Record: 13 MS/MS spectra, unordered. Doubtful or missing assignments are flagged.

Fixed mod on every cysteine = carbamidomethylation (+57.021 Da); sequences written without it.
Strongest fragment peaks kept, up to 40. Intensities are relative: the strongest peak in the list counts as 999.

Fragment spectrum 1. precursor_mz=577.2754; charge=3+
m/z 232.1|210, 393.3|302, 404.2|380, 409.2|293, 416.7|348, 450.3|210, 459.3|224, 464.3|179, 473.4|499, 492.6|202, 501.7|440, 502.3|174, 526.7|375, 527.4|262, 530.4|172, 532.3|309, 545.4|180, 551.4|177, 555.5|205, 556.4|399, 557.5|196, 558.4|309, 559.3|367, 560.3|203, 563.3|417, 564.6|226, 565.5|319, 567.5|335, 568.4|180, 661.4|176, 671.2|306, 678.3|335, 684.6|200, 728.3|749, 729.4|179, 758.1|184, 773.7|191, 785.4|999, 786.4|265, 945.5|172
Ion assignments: 409.2 y3 +SFR, 556.4 y4 +F, 671.2 y5 +D, 728.3 y6 +G, 785.4 y7 +G, 393.3 y7²⁺, 526.7 y10²⁺ +GPL, 684.6 y13²⁺ +SLN(deam), 758.1 y14²⁺ +F, 563.3 b5, 678.3 b6 +N(deam), 416.7 b8²⁺ +GP, 945.5 b9 +L, 473.4 b9²⁺, 501.7 b10²⁺ +G, 530.4 b11²⁺ +G, 661.4 b13²⁺ +DF, 464.3 b9-H2O²⁺, 557.5 y4 iso1, 729.4 y6 iso1, 786.4 y7 iso1
Plausible peptides: {"TNFSLN(deam)GPLGGDFSFR": "near certain"}
Bonds covered: 10 of 15
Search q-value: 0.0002

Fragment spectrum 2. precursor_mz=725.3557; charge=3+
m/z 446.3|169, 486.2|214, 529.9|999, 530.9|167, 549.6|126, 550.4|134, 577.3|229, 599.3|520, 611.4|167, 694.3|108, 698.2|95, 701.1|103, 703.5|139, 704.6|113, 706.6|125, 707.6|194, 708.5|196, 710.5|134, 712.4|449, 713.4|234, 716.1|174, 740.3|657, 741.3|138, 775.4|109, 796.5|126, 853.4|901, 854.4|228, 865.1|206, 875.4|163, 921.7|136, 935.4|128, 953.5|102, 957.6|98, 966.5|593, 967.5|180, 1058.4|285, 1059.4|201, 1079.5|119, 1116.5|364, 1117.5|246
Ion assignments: 446.3 y4, 775.4 y7 +DDV, 1058.4 y10 +PDA, 529.9 y10²⁺, 611.4 y11²⁺ +Y, 710.5 y13²⁺ +PT, 796.5 y15²⁺ +N(deam)G, 698.2 b7, 953.5 b10 +GPT, 1116.5 b11 +Y, 865.1 b17²⁺, 921.7 b18²⁺ +L, 935.4 b10-H2O, 1059.4 y10 iso1, 1117.5 b11 iso1
Plausible peptides: {"LVLEGAN(deam)GPTYPDADDVLASR": "very likely"}
Bonds covered: 8 of 20
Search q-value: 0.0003

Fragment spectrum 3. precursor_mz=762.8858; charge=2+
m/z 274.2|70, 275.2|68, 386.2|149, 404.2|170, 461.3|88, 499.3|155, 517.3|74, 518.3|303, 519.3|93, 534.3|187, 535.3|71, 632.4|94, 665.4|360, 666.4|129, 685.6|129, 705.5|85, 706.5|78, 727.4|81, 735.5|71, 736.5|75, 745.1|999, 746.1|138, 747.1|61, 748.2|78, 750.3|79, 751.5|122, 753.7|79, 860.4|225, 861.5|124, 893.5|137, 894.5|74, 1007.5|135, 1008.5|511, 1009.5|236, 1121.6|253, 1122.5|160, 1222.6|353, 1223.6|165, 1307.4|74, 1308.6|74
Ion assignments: 461.3 y4, 518.3 y5 +G, 665.4 y6 +F, 893.5 y8 +EV, 1008.5 y9 +D, 1222.6 y11 +TI, 685.6 y12²⁺ +F, 517.3 b4, 632.4 b5 +D, 860.4 b7 +EV, 1007.5 b8 +F, 499.3 b4-H2O, 386.2 b3-H2O or y3-H2O, 404.2 y3 or b3, 1121.6 y10 or b10, 519.3 y5 iso1, 666.4 y6 iso1, 861.5 b7 iso1, 894.5 y8 iso1, 1009.5 y9 iso1, 1223.6 y11 iso1
Plausible peptides: {"(ac)-LFTIDEVFGGWAK": "likely"}

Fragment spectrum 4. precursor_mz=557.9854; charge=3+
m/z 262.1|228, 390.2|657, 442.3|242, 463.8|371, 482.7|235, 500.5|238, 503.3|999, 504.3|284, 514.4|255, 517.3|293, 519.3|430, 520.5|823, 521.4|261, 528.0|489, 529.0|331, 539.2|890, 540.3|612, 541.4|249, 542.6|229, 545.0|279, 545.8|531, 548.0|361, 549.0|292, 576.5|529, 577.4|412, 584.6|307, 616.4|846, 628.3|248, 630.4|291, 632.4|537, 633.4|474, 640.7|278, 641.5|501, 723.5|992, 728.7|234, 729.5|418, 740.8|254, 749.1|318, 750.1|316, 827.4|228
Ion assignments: 262.1 y2 +SR, 390.2 y3 +Q, 503.3 y4 +L, 616.4 y5 +L, 729.5 y6 +L, 628.3 b7, 641.5 b13²⁺, 749.1 b15²⁺ +QS, 504.3 y4 iso1
Plausible peptides: {"ATLGDVASQVLLLQSR with an M+1 precursor": "very likely"}
Bonds covered: 7 of 15
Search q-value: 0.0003

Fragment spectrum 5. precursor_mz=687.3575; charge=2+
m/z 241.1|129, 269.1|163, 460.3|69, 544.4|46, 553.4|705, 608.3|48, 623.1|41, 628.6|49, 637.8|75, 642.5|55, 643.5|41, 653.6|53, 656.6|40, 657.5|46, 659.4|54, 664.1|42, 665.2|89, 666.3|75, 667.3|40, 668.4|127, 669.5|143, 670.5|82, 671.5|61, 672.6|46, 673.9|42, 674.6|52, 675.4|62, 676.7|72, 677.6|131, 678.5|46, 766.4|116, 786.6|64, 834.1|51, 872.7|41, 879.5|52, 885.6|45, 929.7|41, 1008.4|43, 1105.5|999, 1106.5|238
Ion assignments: 665.2 y5, 766.4 y6 +T, 879.5 y7 +L, 1008.4 y8 +E, 1105.5 y9 +P, 553.4 y9²⁺, 269.1 b2 +(+26)-EL, 608.3 b5 +PEL, 241.1 a2, 1106.5 y9 iso1
Plausible peptides: {"(+26)-ELPELTEEFIK": "likely"}

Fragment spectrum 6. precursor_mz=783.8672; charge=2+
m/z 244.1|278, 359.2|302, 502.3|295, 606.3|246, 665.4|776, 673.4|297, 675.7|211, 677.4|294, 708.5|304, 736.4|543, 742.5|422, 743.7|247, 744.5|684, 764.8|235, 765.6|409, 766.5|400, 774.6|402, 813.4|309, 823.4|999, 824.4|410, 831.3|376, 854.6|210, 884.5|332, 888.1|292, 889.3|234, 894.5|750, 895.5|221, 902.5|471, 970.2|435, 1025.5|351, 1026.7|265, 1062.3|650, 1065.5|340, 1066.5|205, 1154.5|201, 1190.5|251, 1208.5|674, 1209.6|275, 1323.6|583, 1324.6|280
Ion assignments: 244.1 y2 +PK, 359.2 y3 +D, 502.3 y4 +E(me), 665.4 y5 +Y, 736.4 y6 +A, 823.4 y7 +S, 894.5 y8 +A, 1025.5 y9 +M, 1154.5 y10 +E, 673.4 b6, 744.5 b7 +A, 831.3 b8 +S, 902.5 b9 +A, 1065.5 b10 +Y, 1208.5 b11 +E(me), 1323.6 b12 +D, 813.4 b8-H2O, 884.5 b9-H2O, 1190.5 b11-H2O, 774.6 parent-H2O²⁺, 824.4 y7 iso1, 895.5 y8 iso1, 1066.5 b10 iso1, 1209.6 b11 iso1, 1324.6 b12 iso1
Plausible peptides: {"GLIEEMASAYE(me)DPK": "very likely"}
Bonds covered: 9 of 13
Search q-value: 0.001

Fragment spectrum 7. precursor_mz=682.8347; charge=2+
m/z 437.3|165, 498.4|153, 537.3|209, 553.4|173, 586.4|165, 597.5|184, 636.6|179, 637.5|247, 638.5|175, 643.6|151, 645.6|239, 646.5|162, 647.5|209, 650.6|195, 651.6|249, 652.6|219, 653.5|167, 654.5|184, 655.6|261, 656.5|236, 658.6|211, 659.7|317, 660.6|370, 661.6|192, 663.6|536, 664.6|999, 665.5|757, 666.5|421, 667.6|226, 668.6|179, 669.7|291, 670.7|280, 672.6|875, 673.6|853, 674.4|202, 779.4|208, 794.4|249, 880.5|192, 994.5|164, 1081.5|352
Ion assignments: 537.3 y4, 779.4 y6 +LE, 880.5 y7 +T, 994.5 y8 +N, 1081.5 y9 +S, 586.4 b6
Plausible peptides: {"(+26)-TGVSNTLENEFK": "likely"}

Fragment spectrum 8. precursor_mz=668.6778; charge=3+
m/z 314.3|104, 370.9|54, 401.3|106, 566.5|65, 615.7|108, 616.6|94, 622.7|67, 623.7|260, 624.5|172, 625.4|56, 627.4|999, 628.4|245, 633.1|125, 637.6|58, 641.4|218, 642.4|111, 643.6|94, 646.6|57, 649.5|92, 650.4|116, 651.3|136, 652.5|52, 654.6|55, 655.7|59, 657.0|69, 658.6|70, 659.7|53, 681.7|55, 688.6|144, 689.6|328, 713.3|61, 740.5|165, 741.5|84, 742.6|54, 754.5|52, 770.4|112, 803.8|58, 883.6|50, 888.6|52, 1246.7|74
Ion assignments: 401.3 y3 +PER, 627.4 y5 +PE, 314.3 y5²⁺, 740.5 y6 +I, 370.9 y6²⁺, 566.5 b5, 633.1 b11²⁺, 689.6 b12²⁺ +I, 1246.7 b11-H2O, 628.4 y5 iso1, 741.5 y6 iso1
Plausible peptides: {"(+26)-IIELAGYLDSYIPEPER": "long shot"}

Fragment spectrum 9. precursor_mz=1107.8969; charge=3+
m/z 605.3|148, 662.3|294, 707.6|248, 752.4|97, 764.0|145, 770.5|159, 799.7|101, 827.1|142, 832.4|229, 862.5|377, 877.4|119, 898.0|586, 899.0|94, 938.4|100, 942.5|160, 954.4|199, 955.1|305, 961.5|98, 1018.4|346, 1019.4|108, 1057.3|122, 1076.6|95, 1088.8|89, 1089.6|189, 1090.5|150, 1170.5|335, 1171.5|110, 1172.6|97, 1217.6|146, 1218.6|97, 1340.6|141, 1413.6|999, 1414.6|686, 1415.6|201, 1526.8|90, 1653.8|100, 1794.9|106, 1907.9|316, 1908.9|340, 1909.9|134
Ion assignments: 605.3 y5, 662.3 y6 +G, 832.4 y8 +GI, 961.5 y9 +E, 1018.4 y10 +G, 1089.6 y11 +A, 1217.6 y13 +GA, 1413.6 y15 +PV, 707.6 y15²⁺, 1526.8 y16 +I, 764.0 y16²⁺, 799.7 y17²⁺ +A, 942.5 b8, 1057.3 b9 +D, 1170.5 b10 +I, 1340.6 b12 +GI, 770.5 b14²⁺ +QA, 827.1 b15²⁺ +L, 862.5 b16²⁺ +A, 1794.9 b17 +A, 898.0 b17²⁺, 1907.9 b18 +I, 954.4 b18²⁺, 1019.4 y10 iso1, 1090.5 y11 iso1, 1171.5 b10 iso1, 1218.6 y13 iso1, 1414.6 y15 iso1, 1908.9 b18 iso1
Plausible peptides: {"QVDDLEELDIGIQALAAIPVGAAGEGIGESDVR with an M+1 precursor": "very likely"}
Bonds covered: 16 of 32

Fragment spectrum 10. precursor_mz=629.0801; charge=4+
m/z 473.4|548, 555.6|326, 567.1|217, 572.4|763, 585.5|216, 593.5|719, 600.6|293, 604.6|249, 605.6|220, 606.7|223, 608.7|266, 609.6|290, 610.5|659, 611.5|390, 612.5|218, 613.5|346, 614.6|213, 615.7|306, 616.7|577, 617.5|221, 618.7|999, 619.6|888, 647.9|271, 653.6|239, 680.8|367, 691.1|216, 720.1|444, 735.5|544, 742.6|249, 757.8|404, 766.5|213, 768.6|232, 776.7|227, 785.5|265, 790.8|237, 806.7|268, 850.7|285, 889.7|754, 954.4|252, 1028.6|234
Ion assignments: 473.4 y4, 572.4 y5 +V, 735.5 y6 +Y, 691.1 y19³⁺, 720.1 y20³⁺ +S, 757.8 y21³⁺ +L, 790.8 y22³⁺ +V, 889.7 b18²⁺
Plausible peptides: {"AAVLSLSAVQLHGSEDQAYVNALR with an M+1 precursor": "very likely"}
Bonds covered: 7 of 23
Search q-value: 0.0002

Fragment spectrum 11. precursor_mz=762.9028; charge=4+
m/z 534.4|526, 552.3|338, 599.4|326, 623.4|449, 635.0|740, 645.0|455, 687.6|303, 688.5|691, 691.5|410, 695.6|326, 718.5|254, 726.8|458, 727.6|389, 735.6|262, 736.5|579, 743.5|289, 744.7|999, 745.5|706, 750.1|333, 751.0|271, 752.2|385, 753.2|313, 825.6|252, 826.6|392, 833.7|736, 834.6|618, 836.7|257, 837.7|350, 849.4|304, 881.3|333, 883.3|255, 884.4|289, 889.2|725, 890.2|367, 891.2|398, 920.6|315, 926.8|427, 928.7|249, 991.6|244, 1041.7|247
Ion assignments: no assignments
Plausible peptides: unassigned

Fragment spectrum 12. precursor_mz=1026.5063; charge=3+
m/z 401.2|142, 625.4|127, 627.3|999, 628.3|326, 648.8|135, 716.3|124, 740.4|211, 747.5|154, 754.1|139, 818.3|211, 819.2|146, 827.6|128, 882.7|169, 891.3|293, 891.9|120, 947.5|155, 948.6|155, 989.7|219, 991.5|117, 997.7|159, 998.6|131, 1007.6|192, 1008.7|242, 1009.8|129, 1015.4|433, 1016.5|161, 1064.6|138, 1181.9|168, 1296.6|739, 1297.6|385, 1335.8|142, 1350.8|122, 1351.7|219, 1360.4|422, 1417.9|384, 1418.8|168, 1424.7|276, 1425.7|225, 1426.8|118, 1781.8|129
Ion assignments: 716.3 y6, 1015.4 y9 +GEI, 1296.6 y12 +PAI, 648.8 y12²⁺, 1424.7 y13 +Q, 754.1 b15²⁺, 827.6 b16²⁺ +F, 1781.8 b17 +Q, 891.3 b17²⁺, 1181.9 b23²⁺, 1360.4 b26²⁺ +DEL, 1417.9 b27²⁺ +D, 818.3 b16-H2O²⁺, 401.2 b4-H2O or b8-H2O²⁺, 882.7 b17-H2O²⁺ or b17-NH3²⁺, 1016.5 y9 iso1, 1297.6 y12 iso1, 1425.7 y13 iso1
Plausible peptides: {"HPLAVSTLDELAN(deam)GSFQPAIGEIDELDPK": "toss-up"}

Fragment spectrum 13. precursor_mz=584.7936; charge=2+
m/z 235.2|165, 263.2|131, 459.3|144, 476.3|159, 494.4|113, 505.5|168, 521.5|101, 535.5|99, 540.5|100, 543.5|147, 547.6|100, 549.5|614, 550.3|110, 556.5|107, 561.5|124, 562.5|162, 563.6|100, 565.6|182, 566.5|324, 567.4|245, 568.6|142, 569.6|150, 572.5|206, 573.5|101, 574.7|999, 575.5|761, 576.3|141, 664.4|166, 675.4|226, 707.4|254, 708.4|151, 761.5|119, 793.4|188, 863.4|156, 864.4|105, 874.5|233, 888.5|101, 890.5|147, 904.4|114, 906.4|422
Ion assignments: 664.4 y5, 793.4 y6 +E, 906.4 y7 +L, 535.5 y8²⁺ +Y, 263.2 b2 +VY, 675.4 b6, 476.3 y3-H2O, 888.5 y7-H2O, 235.2 a2
Plausible peptides: {"VYLEGLW(diox)EK": "very likely"}
Bonds covered: 5 of 8
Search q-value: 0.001

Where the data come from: The study profiles the proteome of Salmonella enterica serovar Typhimurium cells infected with the giant phage SPN3US. It compares them with an uninfected culture at 20 minutes post infection. Each sample's gel lane was cut into six slices that were analysed separately. The peptides result from digestion with trypsin. MS used: LTQ Orbitrap Velos. Expect fragment mass errors of up to 0.5 m/z.